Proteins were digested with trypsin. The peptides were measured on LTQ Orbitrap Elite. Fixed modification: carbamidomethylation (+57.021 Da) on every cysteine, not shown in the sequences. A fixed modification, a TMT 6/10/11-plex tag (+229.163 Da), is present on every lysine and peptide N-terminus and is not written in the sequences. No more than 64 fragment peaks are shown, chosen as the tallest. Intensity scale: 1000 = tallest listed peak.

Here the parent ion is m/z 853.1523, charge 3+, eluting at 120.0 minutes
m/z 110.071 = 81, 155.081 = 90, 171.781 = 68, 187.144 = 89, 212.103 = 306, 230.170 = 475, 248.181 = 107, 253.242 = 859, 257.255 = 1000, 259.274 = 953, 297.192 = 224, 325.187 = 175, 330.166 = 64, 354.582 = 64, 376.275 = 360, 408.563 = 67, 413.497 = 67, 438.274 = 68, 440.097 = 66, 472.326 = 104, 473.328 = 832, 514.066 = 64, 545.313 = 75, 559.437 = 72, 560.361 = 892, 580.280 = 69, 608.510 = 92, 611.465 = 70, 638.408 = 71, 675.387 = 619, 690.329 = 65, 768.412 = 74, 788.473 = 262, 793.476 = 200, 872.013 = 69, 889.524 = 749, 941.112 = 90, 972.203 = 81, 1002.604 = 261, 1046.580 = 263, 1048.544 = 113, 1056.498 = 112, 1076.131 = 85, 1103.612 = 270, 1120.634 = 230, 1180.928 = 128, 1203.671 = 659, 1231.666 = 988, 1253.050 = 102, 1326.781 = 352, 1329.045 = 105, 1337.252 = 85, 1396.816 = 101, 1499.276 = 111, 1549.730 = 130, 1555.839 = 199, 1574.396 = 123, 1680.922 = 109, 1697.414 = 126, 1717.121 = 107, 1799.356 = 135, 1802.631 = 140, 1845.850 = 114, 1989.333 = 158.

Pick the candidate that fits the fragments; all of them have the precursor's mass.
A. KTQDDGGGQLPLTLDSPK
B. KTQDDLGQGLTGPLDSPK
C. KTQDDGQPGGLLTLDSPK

Choice C, KTQDDGQPGGLLTLDSPK.

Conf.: confident, 99%
Peak labels: 1231.666 b7; 560.361 y3; 473.328 y2; 889.524 y6; 1203.671 a7; 675.387 y4; 230.170 cleaved tag; 376.275 y1; 1326.781 y11; 212.103 internal PGG; 1103.612 b6; 1046.580 b5; 788.473 y5; 1002.604 y7; 1555.839 b11; 325.187 internal PGGL; 155.081 internal PG; 559.437 a1; 438.274 internal PGGLL; 330.166 internal TLD